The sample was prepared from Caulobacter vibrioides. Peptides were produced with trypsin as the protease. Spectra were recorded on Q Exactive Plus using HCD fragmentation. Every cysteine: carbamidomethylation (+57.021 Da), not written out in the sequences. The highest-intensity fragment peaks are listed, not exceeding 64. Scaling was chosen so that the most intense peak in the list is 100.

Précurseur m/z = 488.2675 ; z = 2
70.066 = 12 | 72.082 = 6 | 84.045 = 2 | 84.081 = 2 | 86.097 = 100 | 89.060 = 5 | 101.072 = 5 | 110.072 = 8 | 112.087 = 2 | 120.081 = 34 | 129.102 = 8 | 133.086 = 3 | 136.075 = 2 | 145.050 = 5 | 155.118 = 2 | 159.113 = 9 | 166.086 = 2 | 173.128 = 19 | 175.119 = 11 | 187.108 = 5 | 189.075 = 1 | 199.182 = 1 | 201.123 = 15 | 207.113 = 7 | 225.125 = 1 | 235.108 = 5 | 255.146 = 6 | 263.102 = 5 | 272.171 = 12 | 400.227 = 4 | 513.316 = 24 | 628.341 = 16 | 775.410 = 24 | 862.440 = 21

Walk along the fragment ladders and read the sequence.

Precursor m/z 488.2675, charge 2+, neutral mass 974.520 Da.

y series, read from the C-terminus, beginning at water plus a proton (19.018):
y1 175.119: +156.101 = R
y2 272.171: +97.052 = P
y3 400.227: +128.056 = Q
y4 513.316: +113.089 = L/I
y5 628.341: +115.025 = D
y6 775.410: +147.069 = F
y7 862.440: +87.030 = S
The last y ion falls 113.09 short of MH+, which corresponds to L/I

The matching peptide is LSFDLQPR; 974.519 Da is its calculated mass. The ladders do not distinguish L from I.

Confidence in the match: 99%
Ion assignments:
175.119	y(1) +R
272.171	y(2) +P
400.227	y(3) +Q
513.316	y(4) +L
628.341	y(5) +D
775.410	y(6) +F
862.440	y(7) +S
201.123	b(2) +LS
255.146	y(2)-NH3
173.128	a(2)
207.113	int. SF-CO
235.108	int. SF
263.102	int. FD
70.066	immonium P
84.045	immonium Q-NH3
86.097	immonium L/I
101.072	immonium Q
112.087	immonium R-NH3
120.081	immonium F